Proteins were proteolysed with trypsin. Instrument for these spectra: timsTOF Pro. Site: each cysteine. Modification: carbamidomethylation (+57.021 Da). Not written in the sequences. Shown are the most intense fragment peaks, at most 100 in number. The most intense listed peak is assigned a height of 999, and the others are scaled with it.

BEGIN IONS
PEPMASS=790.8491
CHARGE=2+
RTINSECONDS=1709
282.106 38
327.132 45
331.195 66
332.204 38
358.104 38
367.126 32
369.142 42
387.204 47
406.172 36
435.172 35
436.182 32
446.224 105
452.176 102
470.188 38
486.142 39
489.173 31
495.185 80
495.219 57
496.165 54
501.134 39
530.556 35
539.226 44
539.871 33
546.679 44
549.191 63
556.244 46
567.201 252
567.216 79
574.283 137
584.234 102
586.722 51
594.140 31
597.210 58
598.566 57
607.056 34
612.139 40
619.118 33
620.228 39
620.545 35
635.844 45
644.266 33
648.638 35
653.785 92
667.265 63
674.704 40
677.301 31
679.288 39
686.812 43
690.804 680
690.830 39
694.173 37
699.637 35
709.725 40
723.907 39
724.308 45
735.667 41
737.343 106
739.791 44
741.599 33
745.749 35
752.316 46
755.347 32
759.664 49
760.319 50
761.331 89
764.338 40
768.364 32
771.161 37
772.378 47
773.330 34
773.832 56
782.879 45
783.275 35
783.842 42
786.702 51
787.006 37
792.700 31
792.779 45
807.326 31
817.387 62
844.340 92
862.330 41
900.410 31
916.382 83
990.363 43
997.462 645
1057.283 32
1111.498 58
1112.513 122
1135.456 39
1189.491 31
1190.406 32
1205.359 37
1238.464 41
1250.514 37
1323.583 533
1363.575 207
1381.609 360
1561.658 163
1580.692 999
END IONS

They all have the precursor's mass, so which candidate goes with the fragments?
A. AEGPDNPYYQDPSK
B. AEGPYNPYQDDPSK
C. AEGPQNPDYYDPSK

Answer: A
In terms of matched b and y ions, the counts are 14 for A, 6 for B and 6 for C.

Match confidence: secure
Fragment assignments:
- int(PDN), 327.132
- y3, 331.195
- y4, 446.224
- b5-18, 452.176
- b5, 470.188
- b6-17, 567.201
- y5, 574.283
- b6, 584.234
- y11-17^2, 653.785
- y12^2, 690.804
- y6, 737.343
- b8, 844.340
- y7, 900.410
- y8, 997.462
- y9, 1111.498
- b10, 1135.456
- b11, 1250.514
- y11, 1323.583
- y12-17, 1363.575
- parent, 1580.692